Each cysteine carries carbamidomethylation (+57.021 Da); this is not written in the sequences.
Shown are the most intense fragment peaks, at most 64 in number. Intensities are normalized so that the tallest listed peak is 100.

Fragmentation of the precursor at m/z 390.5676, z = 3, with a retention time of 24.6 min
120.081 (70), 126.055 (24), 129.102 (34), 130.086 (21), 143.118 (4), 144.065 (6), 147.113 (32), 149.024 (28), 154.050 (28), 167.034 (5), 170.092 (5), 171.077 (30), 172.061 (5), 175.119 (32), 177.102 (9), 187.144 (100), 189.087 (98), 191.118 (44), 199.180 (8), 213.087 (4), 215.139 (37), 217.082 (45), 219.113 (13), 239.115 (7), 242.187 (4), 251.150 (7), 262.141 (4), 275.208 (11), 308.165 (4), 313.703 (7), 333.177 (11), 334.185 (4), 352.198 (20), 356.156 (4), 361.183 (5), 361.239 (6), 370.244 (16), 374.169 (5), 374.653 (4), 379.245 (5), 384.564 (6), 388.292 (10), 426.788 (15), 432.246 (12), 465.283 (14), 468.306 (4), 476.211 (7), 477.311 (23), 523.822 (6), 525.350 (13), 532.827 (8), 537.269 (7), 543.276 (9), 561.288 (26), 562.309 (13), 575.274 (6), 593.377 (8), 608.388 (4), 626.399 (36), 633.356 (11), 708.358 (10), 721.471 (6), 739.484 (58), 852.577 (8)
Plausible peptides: {"SETLLTHLKK": "99%"}
PTMs: none
Error: -0.5 ppm
Explained intensity: 44%
Bond coverage: 8 of 9
Protein's organism: Dicentrarchus labrax
Residues whose order the peaks leave open: S1-E2
Ion assignments:
120.081 70 n/a
126.055 24 n/a
129.102 34 y1-H2O+
130.086 21 y1-NH3+
143.118 4 n/a
144.065 6 n/a
147.113 32 y1+
149.024 28 n/a
154.050 28 n/a
167.034 5 n/a
170.092 5 n/a
171.077 30 n/a
172.061 5 n/a
175.119 32 n/a
177.102 9 n/a
187.144 100 n/a
189.087 98 a2+
191.118 44 n/a
199.180 8 n/a
213.087 4 n/a
215.139 37 n/a
217.082 45 b2+
219.113 13 n/a
239.115 7 n/a
242.187 4 n/a
251.150 7 n/a
262.141 4 n/a
275.208 11 y2+
308.165 4 n/a
313.703 7 y5++
333.177 11 n/a
334.185 4 internal LTH-H2O
352.198 20 internal LTH
356.156 4 n/a
361.183 5 n/a
361.239 6 y6-H2O++
370.244 16 y6++
374.169 5 n/a
374.653 4 n/a
379.245 5 internal HLK
384.564 6 parent-H2O+++
388.292 10 y3+
426.788 15 y7++
432.246 12 n/a
465.283 14 internal LLTH
468.306 4 y8-H2O++
476.211 7 n/a
477.311 23 y8++
523.822 6 n/a
525.350 13 y4+
532.827 8 y9-H2O++
537.269 7 n/a
543.276 9 n/a
561.288 26 n/a
562.309 13 n/a
575.274 6 n/a
593.377 8 n/a
608.388 4 y5-H2O+
626.399 36 y5+
633.356 11 n/a
708.358 10 n/a
721.471 6 y6-H2O+
739.484 58 y6+
852.577 8 n/a

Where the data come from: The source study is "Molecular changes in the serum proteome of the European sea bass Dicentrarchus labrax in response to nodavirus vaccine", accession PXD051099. The material is from Dicentrarchus labrax. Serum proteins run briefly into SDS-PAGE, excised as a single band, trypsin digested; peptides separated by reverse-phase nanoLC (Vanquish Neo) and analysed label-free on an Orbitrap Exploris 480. Proteins were cut into peptides with trypsin. Run on Orbitrap Exploris 480.